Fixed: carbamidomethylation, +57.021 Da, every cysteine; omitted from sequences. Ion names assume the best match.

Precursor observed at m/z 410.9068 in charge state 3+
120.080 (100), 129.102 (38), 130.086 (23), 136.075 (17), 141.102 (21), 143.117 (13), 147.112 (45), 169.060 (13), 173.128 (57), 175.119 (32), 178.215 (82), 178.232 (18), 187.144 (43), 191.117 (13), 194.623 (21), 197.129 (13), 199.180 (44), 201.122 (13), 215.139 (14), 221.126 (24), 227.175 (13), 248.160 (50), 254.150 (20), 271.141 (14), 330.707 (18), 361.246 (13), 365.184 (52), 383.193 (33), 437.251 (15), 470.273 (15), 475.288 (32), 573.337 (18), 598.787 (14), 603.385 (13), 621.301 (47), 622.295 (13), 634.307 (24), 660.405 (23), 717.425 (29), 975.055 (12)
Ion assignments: y1 +K at 147.112 | y2 +T at 248.160 | y3 +L at 361.246 | y4 +N at 475.288 | y5 +K at 603.385 | y6 +G at 660.405 | y6++ at 330.707 | b2 +IL at 227.175 | y1-H2O at 129.102 | y1-NH3 at 130.086 | a2 at 199.180
Proposed sequence: ILTGADGKNLTK, near certain
Mods: none; Chemical formula: C53H95N15O18; Theoretical neutral mass: 1229.6980 Da; Precursor mass error: +0.5 ppm; Share of listed intensity explained: 28%; Bonds covered: 7 of 11; Source protein: Kinetochore protein Nuf2 (NUF2, Q9BZD4); Location: 22-33; Measured neutral mass: 1229.699 Da; Order taken from the database: T3-D6

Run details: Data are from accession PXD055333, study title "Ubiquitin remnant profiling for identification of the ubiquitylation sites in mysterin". Sample organism: Homo sapiens. Sample details: strain: HEK293T; material: cells; genotype: mysterin RING finger and RZ finger mutant (H4014N/H4509A) overexpression; extract: K-ε-GG ubiquitin remnant peptide enrichment. The protease used was trypsin. Acquired on Orbitrap Fusion Lumos with HCD.